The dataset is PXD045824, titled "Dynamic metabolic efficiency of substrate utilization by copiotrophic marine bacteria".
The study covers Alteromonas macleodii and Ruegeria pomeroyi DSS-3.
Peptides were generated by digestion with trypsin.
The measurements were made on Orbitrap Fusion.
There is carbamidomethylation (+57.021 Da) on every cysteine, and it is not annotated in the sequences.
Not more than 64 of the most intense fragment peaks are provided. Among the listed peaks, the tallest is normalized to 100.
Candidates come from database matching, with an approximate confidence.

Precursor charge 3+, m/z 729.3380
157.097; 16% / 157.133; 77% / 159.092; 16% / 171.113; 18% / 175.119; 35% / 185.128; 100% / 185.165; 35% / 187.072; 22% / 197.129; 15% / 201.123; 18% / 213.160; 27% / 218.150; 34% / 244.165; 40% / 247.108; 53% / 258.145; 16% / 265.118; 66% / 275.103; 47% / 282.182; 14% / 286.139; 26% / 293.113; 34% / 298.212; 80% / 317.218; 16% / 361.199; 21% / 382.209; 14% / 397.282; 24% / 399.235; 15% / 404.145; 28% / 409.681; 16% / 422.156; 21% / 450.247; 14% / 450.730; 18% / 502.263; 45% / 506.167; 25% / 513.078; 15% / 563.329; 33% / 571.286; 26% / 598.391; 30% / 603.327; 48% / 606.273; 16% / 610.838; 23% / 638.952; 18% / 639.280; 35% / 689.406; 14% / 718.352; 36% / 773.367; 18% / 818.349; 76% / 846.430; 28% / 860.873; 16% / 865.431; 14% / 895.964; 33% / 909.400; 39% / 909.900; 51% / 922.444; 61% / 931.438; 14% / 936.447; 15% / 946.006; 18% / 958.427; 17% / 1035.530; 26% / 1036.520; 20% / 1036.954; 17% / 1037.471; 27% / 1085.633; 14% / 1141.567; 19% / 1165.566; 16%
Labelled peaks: a2 at 157.133, W immonium at 159.092, y1 at 175.119, b2 at 185.128, a3 at 244.165, y4 at 502.263, y16+++ at 638.952, y14++ at 860.873, y15++ at 909.400, y15++ isotope at 909.900, y8 at 958.427, y18++ at 1036.954
Best match: IASPPTAWPCFYGVDTPER + a sodium ion in place of a proton (+21.982 Da) (site open)
Probability: 0.40